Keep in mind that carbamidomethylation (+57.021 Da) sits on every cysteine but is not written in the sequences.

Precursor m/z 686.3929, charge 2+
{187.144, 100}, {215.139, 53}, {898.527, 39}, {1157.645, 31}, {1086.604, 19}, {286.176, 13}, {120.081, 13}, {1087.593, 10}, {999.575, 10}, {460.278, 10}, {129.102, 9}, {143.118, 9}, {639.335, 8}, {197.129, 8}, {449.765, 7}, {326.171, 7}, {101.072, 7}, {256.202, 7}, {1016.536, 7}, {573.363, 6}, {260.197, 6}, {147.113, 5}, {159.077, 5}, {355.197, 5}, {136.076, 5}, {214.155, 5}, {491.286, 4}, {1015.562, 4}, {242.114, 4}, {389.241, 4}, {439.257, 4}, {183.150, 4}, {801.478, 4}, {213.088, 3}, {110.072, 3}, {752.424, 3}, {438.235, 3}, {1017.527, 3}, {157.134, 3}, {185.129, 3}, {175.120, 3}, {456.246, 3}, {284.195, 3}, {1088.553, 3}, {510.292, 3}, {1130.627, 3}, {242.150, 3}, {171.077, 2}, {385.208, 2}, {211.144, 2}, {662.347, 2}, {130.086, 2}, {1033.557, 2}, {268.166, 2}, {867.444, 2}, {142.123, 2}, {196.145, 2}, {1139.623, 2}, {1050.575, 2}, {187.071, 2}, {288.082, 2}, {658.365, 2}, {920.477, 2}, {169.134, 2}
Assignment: TLASTPDIIAELK
How sure: 0.99
Molecular formula: C61H106N14O21
Calculated monoisotopic mass: 1370.7657 Da
Share of listed intensity explained: 75%
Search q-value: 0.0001
Protein: 3,4-dihydroxy-2-butanone 4-phosphate synthase (ribB, A0A1R1J461)
Position in protein: 2-14
Neutral mass: 1370.771 Da
Order not fixed by the main ion series: T1-L2, D7-I8
Peaks accounted for:
{187.144, 100} [a2], {215.139, 53} [b2], {898.527, 39} [y8], {1157.645, 31} [y11], {1086.604, 19} [y10], {286.176, 13} [b3], {120.081, 13} [none], {1087.593, 10} [none], {999.575, 10} [y9], {460.278, 10} [y4], {129.102, 9} [y1-H2O], {143.118, 9} [none], {639.335, 8} [int PDIIAE], {197.129, 8} [b2-H2O], {449.765, 7} [y8 2+], {326.171, 7} [int PDI], {101.072, 7} [none], {256.202, 7} [none], {1016.536, 7} [none], {573.363, 6} [y5], {260.197, 6} [y2], {147.113, 5} [y1], {159.077, 5} [int AS], {355.197, 5} [b4-H2O], {136.076, 5} [none], {214.155, 5} [none], {491.286, 4} [y9-H2O 2+], {1015.562, 4} [none], {242.114, 4} [none], {389.241, 4} [y3], {439.257, 4} [int PDII], {183.150, 4} [none], {801.478, 4} [y7], {213.088, 3} [int PD], {110.072, 3} [none], {752.424, 3} [none], {438.235, 3} [none], {1017.527, 3} [none], {157.134, 3} [int LA-CO], {185.129, 3} [int LA], {175.120, 3} [none], {456.246, 3} [b5-H2O], {284.195, 3} [none], {1088.553, 3} [none], {510.292, 3} [int PDIIA], {1130.627, 3} [none], {242.150, 3} [none], {171.077, 2} [none], {385.208, 2} [none], {211.144, 2} [none], {662.347, 2} [none], {130.086, 2} [y1-NH3], {1033.557, 2} [none], {268.166, 2} [b3-H2O], {867.444, 2} [none], {142.123, 2} [none], {196.145, 2} [none], {1139.623, 2} [y11-H2O], {1050.575, 2} [none], {187.071, 2} [none], {288.082, 2} [none], {658.365, 2} [none], {920.477, 2} [none], {169.134, 2} [none]

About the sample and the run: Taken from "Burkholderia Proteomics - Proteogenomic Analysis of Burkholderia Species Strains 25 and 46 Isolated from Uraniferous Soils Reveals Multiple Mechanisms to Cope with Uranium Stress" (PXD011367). Sample origin: Burkholderia sp. H5.7(2011). Recorded for this sample: strain: SRS-46; genome: SAMN08567954; material: cells; treatment: untreated (no uranium); dose: 0 µM uranium; time: 1 day; medium: 4 M medium with 0.04% yeast extract. Proteolytic enzyme: trypsin. Acquisition was done on Q Exactive.